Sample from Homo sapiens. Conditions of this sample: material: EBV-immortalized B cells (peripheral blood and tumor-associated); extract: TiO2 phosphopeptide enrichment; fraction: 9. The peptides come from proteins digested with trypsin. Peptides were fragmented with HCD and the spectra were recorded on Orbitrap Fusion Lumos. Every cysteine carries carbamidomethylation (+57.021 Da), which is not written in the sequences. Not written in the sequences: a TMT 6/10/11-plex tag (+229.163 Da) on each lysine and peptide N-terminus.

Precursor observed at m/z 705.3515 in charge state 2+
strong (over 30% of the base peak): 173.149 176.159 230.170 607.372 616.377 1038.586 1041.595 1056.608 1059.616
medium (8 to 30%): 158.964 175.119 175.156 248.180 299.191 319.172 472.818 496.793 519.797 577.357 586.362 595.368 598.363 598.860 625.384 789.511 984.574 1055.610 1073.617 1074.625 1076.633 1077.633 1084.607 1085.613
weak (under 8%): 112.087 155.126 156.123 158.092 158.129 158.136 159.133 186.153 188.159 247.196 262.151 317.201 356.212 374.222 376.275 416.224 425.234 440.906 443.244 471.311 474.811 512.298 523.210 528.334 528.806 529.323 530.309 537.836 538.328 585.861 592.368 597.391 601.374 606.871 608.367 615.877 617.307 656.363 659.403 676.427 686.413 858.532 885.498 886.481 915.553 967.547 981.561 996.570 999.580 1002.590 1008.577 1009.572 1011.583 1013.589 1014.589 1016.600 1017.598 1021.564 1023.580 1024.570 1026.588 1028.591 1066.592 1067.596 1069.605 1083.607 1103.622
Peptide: S[Phospho]GS[Phospho]IKGSR
Estimated confidence: high
Could also be: n/a
Mods: phosphorylation on S1 and phosphorylation on S3 | Mass error: +0.1 ppm | Share of listed intensity explained: 12% | Bonds covered: 5 of 7 | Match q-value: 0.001 | From protein: Serine/arginine-rich splicing factor 7 (SRSF7, Q16629) | Residues: 181-188 | Precursor neutral mass: 1408.688 Da | Residues whose order the peaks leave open: S1-S3
Peak assignments:
R-17 immonium	112.09
y1-17	158.09
y1	175.12
tag ion	230.17
y2	262.15
y3	319.17
b2-98	356.21
b3-98	523.21
prec-98^2	656.36
y4-17	659.40
y4	676.43
y5	789.51
y6-98	858.53
y7-98	915.55